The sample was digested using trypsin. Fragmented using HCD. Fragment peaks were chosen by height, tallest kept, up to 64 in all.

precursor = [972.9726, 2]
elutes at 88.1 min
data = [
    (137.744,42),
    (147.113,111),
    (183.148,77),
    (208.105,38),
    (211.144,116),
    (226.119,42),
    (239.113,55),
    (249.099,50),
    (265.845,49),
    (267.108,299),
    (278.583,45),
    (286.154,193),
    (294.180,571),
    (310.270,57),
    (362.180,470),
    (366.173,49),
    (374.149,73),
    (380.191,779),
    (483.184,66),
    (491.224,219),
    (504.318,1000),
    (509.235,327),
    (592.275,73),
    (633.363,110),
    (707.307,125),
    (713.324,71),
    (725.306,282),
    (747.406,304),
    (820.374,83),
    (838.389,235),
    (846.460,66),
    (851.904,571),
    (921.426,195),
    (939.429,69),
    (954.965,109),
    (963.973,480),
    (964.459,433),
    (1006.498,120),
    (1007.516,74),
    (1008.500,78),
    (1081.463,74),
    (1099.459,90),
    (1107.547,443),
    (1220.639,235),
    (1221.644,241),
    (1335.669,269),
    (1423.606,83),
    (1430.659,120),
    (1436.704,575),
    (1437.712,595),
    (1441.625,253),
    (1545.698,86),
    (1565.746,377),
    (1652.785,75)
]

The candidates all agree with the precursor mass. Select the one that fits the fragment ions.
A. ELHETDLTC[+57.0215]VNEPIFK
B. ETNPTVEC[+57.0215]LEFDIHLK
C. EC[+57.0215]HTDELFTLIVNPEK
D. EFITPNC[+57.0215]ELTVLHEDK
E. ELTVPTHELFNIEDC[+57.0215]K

A fits best.

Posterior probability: 99%
Fragment assignments: 147.113 -> y1, 294.180 -> y2, 504.318 -> y4, 633.363 -> y5, 747.406 -> y6, 846.460 -> y7, 1006.498 -> y8, 1107.547 -> y9, 1220.639 -> y10, 1335.669 -> y11, 1436.704 -> y12, 1565.746 -> y13, 851.904 -> y14++, 380.191 -> b3, 509.235 -> b4, 725.306 -> b6, 838.389 -> b7, 939.429 -> b8, 1099.459 -> b9, 1441.625 -> b12, 362.180 -> b3-H2O, 491.224 -> b4-H2O, 592.275 -> b5-H2O, 707.307 -> b6-H2O, 820.374 -> b7-H2O, 921.426 -> b8-H2O, 1081.463 -> b9-H2O, 1423.606 -> b12-H2O, 963.973 -> precursor-H2O++, 964.459 -> precursor-NH3++, 183.148 -> internal-PI-CO, 211.144 -> internal-PI, 239.113 -> internal-HE-CO, 249.099 -> internal-HE-H2O, 267.108 -> internal-HE, 374.149 -> internal-C[+57.0215]VN, 483.184 -> internal-HETD, 1221.644 -> y10 isotope, 1437.712 -> y12 isotope